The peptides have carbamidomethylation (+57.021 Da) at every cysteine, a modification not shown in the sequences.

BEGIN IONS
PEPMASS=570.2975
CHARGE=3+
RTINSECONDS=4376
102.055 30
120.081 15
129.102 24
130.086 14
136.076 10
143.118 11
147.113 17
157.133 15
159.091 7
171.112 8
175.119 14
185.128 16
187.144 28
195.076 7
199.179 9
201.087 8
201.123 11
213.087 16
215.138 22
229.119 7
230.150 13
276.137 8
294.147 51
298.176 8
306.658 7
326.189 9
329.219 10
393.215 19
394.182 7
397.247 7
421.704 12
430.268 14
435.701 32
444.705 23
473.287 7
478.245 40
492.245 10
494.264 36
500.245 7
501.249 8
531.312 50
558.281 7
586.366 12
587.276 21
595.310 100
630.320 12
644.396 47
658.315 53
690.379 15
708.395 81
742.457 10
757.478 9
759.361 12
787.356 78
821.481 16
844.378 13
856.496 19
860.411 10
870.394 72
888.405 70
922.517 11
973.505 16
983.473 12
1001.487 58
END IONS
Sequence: ERDVSAETLLTTVM(+15.99)K (high)
Mods: oxidation on M14 | Precursor mass error: -0.4 ppm | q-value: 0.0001 | Residues whose order the peaks leave open: E1-V4
Identified fragments: 102.055 is a1; 129.102 is y1-H2O; 130.086 is y1-NH3; 147.113 is y1; 187.144 is internal TL-CO; 201.087 is internal AE; 201.123 is internal TV; 215.138 is internal TL; 230.150 is y2-CH4SO; 276.137 is y2-H2O; 294.147 is y2; 329.219 is y3-CH4SO; 393.215 is y3; 394.182 is b7²⁺; 430.268 is y4-CH4SO; 435.701 is b8-H2O²⁺; 444.705 is b8²⁺; 492.245 is b9-H2O²⁺; 494.264 is y4; 500.245 is b4; 501.249 is b9²⁺; 531.312 is y5-CH4SO; 587.276 is b5; 595.310 is y5; 630.320 is a6; 644.396 is y6-CH4SO; 658.315 is b6; 690.379 is y6-H2O; 708.395 is y6; 757.478 is y7-CH4SO; 759.361 is a7; 787.356 is b7; 821.481 is y7; 860.411 is a8; 870.394 is b8-H2O; 888.405 is b8; 922.517 is y8; 983.473 is b9-H2O; 1001.487 is b9

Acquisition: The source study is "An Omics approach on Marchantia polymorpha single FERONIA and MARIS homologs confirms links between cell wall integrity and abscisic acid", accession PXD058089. Species sampled: Marchantia polymorpha. Sample details: run type: fraction series; material: thallus with rhizoids; pooled conditions: Tak-1, Tak-2, Mpfer-1, Mpmri-1; extract: strong cation exchange fractionation; fraction: SCX fraction 7. Protein digestion was performed with trypsin. Spectra from Q Exactive Plus, fragmentation method HCD.